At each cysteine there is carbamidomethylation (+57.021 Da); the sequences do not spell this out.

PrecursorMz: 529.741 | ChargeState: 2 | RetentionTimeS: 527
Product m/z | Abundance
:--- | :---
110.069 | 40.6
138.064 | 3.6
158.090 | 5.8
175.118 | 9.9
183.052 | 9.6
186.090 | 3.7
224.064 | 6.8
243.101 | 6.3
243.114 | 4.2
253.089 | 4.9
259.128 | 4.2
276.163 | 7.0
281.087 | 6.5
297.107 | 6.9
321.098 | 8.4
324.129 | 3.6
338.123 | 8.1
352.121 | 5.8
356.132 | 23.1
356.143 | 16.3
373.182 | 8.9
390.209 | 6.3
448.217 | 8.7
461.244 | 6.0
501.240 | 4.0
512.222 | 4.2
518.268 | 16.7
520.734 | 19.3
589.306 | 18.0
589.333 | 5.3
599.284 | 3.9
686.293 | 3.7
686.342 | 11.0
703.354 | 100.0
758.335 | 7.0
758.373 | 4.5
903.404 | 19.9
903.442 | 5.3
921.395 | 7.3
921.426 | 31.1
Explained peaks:
mz,ion
175.118,y1 +R
276.163,y2 +T
390.209,y3 +N
461.244,y4 +A
518.268,y5 +G
589.306,y6 +A
703.354,y7 +N
921.426,y8 +W(diox)
356.132,b2 +HW(diox)
158.090,y1-NH3
373.182,y3-NH3
501.240,y5-NH3
903.404,y8-H2O
338.123,b2-H2O
520.734,p-H2O(2+)
110.069,Imm-H
Rank 1: HW(diox)NAGANTR
Probability: 0.90
Chemical formula: C43H63N17O15
Monoisotopic mass: 1057.4690 Da
Bond coverage: 8 of 8
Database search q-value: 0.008
Neutral mass: 1057.467 Da
Residues the ladder does not order: none

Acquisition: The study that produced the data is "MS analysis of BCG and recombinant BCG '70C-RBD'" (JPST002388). The sample: organism: Mycobacterium bovis BCG; medium: Sauton medium; extract: SDS-PAGE gel band, in-gel trypsin digest. Enzymatic digestion was performed using trypsin. The instrument used was TripleTOF 5600.